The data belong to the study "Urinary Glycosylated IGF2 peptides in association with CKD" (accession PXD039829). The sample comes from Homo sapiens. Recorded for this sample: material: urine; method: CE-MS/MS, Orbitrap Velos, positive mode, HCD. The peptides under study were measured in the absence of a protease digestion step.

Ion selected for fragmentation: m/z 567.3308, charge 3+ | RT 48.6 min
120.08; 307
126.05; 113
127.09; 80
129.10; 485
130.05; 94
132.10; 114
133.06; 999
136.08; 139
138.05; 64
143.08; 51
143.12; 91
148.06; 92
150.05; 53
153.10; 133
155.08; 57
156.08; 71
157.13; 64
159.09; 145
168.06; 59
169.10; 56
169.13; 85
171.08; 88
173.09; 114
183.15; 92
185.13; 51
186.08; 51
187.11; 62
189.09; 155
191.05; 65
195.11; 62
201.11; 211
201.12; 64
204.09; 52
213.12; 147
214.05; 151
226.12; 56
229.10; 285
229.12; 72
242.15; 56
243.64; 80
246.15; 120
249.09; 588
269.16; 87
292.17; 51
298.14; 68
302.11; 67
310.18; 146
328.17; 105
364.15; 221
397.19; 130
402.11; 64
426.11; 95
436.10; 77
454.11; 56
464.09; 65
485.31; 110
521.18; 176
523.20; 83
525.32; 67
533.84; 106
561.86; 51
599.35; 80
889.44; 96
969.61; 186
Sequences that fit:
  KVSLKTALQPMVSALN 0.90
Mods: none | Molecular formula: C75H134N20O22S | Calculated mass: 1698.9702 Da | Precursor error: +0.2 ppm | Share of listed intensity explained: 23% | Taxon: Homo sapiens | Precursor neutral mass: 1698.971 Da
Peak annotations: y(1) 133.06, y(2) 246.15, b(9) 969.61, b(9)++ 485.31, b(10)++ 533.84, b(11)++ 599.35, y(2)-NH3 229.12, b(10)-NH3++ 525.32, int(PMV) 328.17